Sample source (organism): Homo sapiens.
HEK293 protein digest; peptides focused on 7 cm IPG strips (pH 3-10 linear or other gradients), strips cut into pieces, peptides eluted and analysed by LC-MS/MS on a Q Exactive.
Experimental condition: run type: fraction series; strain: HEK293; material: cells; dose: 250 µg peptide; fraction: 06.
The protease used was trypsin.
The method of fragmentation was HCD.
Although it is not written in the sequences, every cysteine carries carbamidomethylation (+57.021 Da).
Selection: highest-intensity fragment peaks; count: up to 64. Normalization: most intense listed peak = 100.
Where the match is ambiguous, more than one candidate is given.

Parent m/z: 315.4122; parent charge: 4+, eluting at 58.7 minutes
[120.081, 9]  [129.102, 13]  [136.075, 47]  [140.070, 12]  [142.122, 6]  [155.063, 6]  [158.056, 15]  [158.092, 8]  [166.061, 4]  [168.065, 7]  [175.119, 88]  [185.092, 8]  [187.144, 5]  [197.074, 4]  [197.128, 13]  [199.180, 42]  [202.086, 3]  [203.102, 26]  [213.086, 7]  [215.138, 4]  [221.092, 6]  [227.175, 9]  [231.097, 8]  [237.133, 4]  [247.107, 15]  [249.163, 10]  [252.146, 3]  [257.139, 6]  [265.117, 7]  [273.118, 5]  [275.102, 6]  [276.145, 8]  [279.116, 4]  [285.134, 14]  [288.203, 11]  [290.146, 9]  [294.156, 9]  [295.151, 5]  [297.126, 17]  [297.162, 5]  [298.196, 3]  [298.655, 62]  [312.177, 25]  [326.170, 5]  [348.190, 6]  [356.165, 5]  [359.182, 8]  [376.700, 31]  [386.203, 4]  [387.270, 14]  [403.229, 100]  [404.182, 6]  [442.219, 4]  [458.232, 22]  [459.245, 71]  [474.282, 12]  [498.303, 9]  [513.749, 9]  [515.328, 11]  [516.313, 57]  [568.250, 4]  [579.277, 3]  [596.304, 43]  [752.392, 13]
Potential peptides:
  LTEYGVHFHR (very high)
Mods: none | Molecular formula: C58H83N17O15 | Calculated mass: 1257.6255 Da | Intensity explained: 55% | Bonds covered: 8 of 9 | Measured neutral mass: 1257.620 Da | Residues the ladder does not order: L1-T2
Explained peaks:
[120.081, 9] [imm. F]  [129.102, 13] [unassigned]  [136.075, 47] [imm. Y]  [140.070, 12] [unassigned]  [142.122, 6] [unassigned]  [155.063, 6] [unassigned]  [158.056, 15] [unassigned]  [158.092, 8] [y1-NH3]  [166.061, 4] [unassigned]  [168.065, 7] [unassigned]  [175.119, 88] [y1]  [185.092, 8] [unassigned]  [187.144, 5] [a2]  [197.074, 4] [unassigned]  [197.128, 13] [b2-H2O]  [199.180, 42] [unassigned]  [202.086, 3] [unassigned]  [203.102, 26] [int. TE-CO]  [213.086, 7] [int. TE-H2O]  [215.138, 4] [b2]  [221.092, 6] [int. YG]  [227.175, 9] [unassigned]  [231.097, 8] [int. TE]  [237.133, 4] [int. VH]  [247.107, 15] [unassigned]  [249.163, 10] [unassigned]  [252.146, 3] [unassigned]  [257.139, 6] [int. HF-CO]  [265.117, 7] [unassigned]  [273.118, 5] [unassigned]  [275.102, 6] [unassigned]  [276.145, 8] [unassigned]  [279.116, 4] [unassigned]  [285.134, 14] [int. HF]  [288.203, 11] [unassigned]  [290.146, 9] [y4-NH3^2]  [294.156, 9] [int. GVH]  [295.151, 5] [y2-NH3]  [297.126, 17] [unassigned]  [297.162, 5] [unassigned]  [298.196, 3] [unassigned]  [298.655, 62] [y4^2]  [312.177, 25] [y2]  [326.170, 5] [b3-H2O]  [348.190, 6] [y5^2]  [356.165, 5] [unassigned]  [359.182, 8] [unassigned]  [376.700, 31] [y6^2]  [386.203, 4] [unassigned]  [387.270, 14] [unassigned]  [403.229, 100] [unassigned]  [404.182, 6] [unassigned]  [442.219, 4] [y3-NH3]  [458.232, 22] [y7^2]  [459.245, 71] [y3]  [474.282, 12] [unassigned]  [498.303, 9] [unassigned]  [513.749, 9] [y8-H2O^2]  [515.328, 11] [unassigned]  [516.313, 57] [unassigned]  [568.250, 4] [unassigned]  [579.277, 3] [y4-NH3]  [596.304, 43] [y4]  [752.392, 13] [y6]